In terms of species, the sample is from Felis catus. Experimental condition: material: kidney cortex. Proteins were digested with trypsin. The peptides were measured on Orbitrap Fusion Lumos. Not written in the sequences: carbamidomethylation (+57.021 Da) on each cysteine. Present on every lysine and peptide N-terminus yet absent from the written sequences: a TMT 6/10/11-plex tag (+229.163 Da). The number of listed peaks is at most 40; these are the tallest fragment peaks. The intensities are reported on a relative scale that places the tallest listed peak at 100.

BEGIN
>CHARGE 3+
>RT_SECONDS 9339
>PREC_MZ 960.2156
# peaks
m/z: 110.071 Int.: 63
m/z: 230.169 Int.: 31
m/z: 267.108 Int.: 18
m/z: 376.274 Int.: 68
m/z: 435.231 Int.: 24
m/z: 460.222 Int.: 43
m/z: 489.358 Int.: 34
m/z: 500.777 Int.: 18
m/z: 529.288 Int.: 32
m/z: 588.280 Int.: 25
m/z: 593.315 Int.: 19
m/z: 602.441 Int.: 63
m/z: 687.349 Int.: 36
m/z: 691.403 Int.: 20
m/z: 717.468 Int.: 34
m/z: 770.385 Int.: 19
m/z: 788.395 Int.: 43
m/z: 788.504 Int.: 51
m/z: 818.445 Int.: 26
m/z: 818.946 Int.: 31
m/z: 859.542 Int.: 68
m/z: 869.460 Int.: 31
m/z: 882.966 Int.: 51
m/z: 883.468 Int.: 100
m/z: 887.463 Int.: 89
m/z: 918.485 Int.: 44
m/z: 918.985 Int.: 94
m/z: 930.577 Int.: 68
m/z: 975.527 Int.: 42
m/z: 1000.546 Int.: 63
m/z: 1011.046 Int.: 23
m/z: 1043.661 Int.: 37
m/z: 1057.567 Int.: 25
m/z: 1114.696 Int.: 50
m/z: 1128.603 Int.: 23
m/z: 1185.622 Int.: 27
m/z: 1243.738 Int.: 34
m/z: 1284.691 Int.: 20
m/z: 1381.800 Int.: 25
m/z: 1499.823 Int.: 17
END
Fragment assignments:
- y1 +K, 376.27
- y2 +L, 489.36
- y3 +L, 602.44
- y4 +D, 717.47
- y5 +A, 788.50
- y6 +A, 859.54
- y7 +A, 930.58
- y8 +L, 1043.66
- y9 +A, 1114.70
- y10 +E, 1243.74
- b2 +DD, 460.22
- b3 +Q, 588.28
- b4 +V, 687.35
- b5 +T, 788.40
- b6 +V, 887.46
- b7 +I, 1000.55
- b8 +G, 1057.57
- b9 +A, 1128.60
- b10 +G, 1185.62
- b11 +V, 1284.69
- b14++ +TLH, 818.45
- b15++ +E, 882.97
- b16++ +A, 918.49
- b5-H2O, 770.39
- b6-H2O, 869.46
- int. HE, 267.11
- imm(H), 110.07
- intact tag, 230.17
- b14++ isotope, 818.95
- b15++ isotope, 883.47
- b16++ isotope, 918.99
ID: DDQVTVIGAGVTLHEALAAADLLK, near certain
Chemical formula: C122[13C]8H218N30[15N]2O40 | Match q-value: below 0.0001 | From protein: Transketolase (TKT, A0ABI7YVR3) | Residues: 563-586 | Stretches of unproven order: D1-D2, T12-H14